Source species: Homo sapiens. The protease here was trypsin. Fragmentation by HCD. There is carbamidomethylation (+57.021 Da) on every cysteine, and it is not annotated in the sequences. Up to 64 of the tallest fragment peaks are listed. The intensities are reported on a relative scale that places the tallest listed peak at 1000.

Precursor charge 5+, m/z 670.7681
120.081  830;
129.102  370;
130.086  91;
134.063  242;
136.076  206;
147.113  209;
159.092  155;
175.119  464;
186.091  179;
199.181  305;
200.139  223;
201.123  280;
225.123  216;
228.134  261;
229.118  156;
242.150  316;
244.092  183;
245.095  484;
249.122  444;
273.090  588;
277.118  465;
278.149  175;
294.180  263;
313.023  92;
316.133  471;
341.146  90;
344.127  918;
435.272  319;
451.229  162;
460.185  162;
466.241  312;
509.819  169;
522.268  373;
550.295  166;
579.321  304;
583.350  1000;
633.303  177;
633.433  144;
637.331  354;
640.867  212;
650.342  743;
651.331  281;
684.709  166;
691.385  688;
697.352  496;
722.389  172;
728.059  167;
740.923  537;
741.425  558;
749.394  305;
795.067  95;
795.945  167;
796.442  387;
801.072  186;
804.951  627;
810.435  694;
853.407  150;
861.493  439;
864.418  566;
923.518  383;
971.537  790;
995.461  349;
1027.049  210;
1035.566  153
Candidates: {"DLKPENLLIDQQGYIQVTDFGFAKRVKGR picked at isotope +1": "90%"}
Modified residues: none
Molecular formula: C151H242N42O44
Calculated monoisotopic mass: 3347.7990 Da
Share of listed intensity explained: 48%
Bonds covered: 14 of 28
Observed mass: 3348.804 Da (M+1 peak)
Order taken from the database: D1-L2, K3-N6, I9-Q11, G13-Y14, G21-G28
What each peak is:
y1 175.119
y9^2+ 509.819
y10^2+ 583.350
y11^2+ 640.867
y12^2+ 691.385
y13^2+ 740.923
y14^2+ 804.951
y15^2+ 861.493
y17^2+ 971.537
y18^2+ 1035.566
b2 229.118
b6 697.352
b7 810.435
b8 923.518
y14-18^2+ 795.945
y14-17^2+ 796.442
y18-17^2+ 1027.049
a2 201.123
internal AK 200.139
internal NL 228.134
internal IQ 242.150
internal EN 244.092
internal PEN 341.146
immonium F 120.081
immonium Y 136.076
y13^2+ isotope 741.425